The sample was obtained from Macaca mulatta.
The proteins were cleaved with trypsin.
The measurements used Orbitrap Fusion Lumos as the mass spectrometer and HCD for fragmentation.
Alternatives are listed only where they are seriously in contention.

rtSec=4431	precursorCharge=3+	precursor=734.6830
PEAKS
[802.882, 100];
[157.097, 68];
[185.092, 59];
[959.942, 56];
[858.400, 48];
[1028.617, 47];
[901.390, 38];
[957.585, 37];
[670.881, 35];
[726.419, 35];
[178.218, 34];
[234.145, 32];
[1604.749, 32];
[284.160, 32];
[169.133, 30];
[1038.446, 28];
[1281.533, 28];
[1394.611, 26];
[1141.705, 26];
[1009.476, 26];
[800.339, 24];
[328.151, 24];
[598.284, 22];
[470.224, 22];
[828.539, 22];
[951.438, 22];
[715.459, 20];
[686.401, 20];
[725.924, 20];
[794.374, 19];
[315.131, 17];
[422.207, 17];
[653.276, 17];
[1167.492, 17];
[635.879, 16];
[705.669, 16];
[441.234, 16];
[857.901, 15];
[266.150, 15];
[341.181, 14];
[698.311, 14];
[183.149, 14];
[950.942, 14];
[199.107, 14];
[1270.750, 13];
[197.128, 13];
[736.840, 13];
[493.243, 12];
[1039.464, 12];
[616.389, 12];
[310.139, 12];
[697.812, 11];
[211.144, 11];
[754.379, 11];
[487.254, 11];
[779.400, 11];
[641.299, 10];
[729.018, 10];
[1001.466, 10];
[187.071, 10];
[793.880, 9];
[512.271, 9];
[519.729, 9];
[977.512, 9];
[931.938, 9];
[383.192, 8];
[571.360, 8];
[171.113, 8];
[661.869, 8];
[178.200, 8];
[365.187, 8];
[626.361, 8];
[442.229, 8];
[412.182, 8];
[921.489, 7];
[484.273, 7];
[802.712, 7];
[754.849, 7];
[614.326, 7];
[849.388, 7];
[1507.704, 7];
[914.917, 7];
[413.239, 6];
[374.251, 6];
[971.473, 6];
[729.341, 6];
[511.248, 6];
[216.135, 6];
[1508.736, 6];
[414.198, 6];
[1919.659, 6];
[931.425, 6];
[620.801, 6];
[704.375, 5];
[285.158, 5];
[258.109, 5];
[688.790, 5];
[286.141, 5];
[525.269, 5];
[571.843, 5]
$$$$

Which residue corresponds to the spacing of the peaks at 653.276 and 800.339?
Here the gap is 147.063, a match for phenylalanine (F) with its residue mass of 147.068.

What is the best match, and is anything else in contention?
SPVGEQPILNEHTFC(cam)AGMSK
Conf.: 99%

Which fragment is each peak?
157.10 is a2+; 169.13 is internal PV-CO; 183.15 is internal PI-CO; 185.09 is b2+; 187.07 is internal GE; 197.13 is internal PV; 211.14 is internal PI; 216.14 is y2-H2O+; 234.15 is y2+; 258.11 is internal EQ; 266.15 is b3-H2O+; 284.16 is b3+; 286.14 is internal VGE; 315.13 is internal GEQ; 341.18 is b4+; 365.19 is y3+; 383.19 is internal PVGE; 412.18 is internal GEQP; 414.20 is internal VGEQ; 422.21 is y4+; 442.23 is a5+; 470.22 is b5+; 493.24 is y5+; 511.25 is internal PVGEQ; 519.73 is y9++; 598.28 is b6+; 653.28 is y6+; 697.81 is y12++; 698.31 is y12++ iso1; 704.38 is internal PILNEH; 705.67 is y19+++; 793.88 is y14-H2O++; 794.37 is y14-NH3++; 800.34 is y7+; 802.88 is y14++; 857.90 is y15-H2O++; 858.40 is y15-NH3++; 901.39 is y8+; 931.43 is y16++; 950.94 is y17-H2O++; 951.44 is y17-H2O++ iso1; 959.94 is y17++; 1009.48 is y18++; 1038.45 is y9+; 1167.49 is y10+; 1281.53 is y11+; 1394.61 is y12+; 1507.70 is y13+; 1604.75 is y14+